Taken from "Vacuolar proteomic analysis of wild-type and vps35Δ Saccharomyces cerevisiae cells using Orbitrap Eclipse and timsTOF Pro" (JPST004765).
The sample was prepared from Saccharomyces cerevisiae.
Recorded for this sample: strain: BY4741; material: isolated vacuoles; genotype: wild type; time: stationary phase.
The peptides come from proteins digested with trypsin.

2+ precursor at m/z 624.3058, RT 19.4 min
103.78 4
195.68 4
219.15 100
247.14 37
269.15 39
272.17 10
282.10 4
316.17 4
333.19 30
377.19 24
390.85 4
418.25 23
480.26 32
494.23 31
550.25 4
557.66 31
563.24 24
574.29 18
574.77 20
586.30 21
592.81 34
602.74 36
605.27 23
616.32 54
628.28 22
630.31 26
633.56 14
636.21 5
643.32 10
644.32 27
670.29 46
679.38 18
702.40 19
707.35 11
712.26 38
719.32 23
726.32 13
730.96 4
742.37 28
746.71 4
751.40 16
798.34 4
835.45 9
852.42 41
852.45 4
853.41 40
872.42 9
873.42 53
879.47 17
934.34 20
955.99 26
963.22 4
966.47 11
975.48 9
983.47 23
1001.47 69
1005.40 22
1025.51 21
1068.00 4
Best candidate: VFETQYFWK - 99%
Modifications: none
Explained intensity: 25%
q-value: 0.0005
Protein: Nucleoporin NUP85 (NUP85, P46673)
Residues: 239-247
Precursor neutral mass: 1246.597 Da
Peak identities:
| m/z | ion |
|---|---|
| 333.19 | y2 |
| 480.26 | y3 |
| 643.32 | y4 |
| 872.42 | y6 |
| 1001.47 | y7 |
| 574.77 | y8(2+) |
| 247.14 | b2 |
| 316.17 | y2-17 |
| 983.47 | y7-18 |
| 219.15 | a2 |